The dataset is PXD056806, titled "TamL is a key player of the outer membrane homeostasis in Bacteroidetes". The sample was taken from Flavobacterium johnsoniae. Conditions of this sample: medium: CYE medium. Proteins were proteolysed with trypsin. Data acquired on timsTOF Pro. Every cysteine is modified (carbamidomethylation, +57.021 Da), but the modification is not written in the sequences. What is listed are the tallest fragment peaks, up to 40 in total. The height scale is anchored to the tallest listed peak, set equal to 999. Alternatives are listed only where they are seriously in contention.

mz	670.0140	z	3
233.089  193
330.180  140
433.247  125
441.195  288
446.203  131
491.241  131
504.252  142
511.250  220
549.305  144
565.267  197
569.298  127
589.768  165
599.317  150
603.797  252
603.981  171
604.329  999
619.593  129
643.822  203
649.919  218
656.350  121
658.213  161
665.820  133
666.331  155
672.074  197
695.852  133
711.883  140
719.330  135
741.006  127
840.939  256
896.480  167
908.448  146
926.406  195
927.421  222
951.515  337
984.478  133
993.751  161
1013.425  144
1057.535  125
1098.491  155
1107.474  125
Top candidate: ESIEENKNLSFIELTNK (confidence 60%)
Observed mass: 2007.020 Da
Marked peaks:
441.195  b_4-H2O+
604.329  y_5+
896.480  y_15++
926.406  b_8-H2O+
927.421  b_8-NH3+
951.515  y_8+
1057.535  b_9+